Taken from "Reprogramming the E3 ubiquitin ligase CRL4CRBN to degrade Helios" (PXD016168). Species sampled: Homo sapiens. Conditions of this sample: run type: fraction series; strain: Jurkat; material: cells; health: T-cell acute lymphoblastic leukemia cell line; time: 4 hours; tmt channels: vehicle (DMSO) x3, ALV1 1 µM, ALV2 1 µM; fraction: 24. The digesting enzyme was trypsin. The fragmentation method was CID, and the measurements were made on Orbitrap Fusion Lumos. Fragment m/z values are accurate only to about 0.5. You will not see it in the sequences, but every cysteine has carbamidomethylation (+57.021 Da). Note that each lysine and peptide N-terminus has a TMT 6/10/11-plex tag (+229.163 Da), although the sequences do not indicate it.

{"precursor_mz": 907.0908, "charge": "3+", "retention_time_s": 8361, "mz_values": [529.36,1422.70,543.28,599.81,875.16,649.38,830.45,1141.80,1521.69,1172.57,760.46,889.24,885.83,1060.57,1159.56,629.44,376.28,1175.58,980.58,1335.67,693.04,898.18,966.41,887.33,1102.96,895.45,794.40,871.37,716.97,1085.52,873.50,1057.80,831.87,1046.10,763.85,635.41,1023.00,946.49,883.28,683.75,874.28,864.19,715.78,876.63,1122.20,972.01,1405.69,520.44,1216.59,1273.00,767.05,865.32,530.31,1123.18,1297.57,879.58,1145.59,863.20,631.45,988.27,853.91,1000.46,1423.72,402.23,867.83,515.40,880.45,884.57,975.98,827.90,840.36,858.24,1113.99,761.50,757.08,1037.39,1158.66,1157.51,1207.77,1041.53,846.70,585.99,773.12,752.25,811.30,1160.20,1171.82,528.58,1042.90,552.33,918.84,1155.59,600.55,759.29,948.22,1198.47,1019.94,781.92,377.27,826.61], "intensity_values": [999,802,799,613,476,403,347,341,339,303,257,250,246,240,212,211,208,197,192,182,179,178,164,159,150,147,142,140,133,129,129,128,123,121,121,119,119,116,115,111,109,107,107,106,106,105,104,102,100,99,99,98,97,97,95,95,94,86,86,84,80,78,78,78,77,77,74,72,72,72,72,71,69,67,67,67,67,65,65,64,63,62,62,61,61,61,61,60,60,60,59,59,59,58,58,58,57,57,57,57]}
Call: NGETYN[Ammonia-loss]GHLVSCDNWMNINLR, probability 65%
Neutral mass: 2718.251 Da
Explained peaks:
- y3, 402.23
- y4, 515.40
- b8(2+), 543.28
- b9(2+), 599.81
- y5, 629.44
- b4, 631.45
- b10(2+), 649.38
- b11(2+), 693.04
- y6, 760.46
- b12-18(2+), 763.85
- b5, 794.40
- b13(2+), 830.45
- b6-18, 873.50
- b14(2+), 887.33
- y7, 946.49
- b15(2+), 980.58
- b16(2+), 1046.10
- y8, 1060.57
- b8, 1085.52
- b17(2+), 1102.96
- y9-18, 1157.51
- y9-17, 1158.66
- b18(2+), 1159.56
- y9, 1175.58
- b9, 1198.47
- b19(2+), 1216.59
- b20(2+), 1273.00
- b10, 1297.57
- y10, 1335.67
- y11, 1422.70
- y11+i, 1423.72
- y12, 1521.69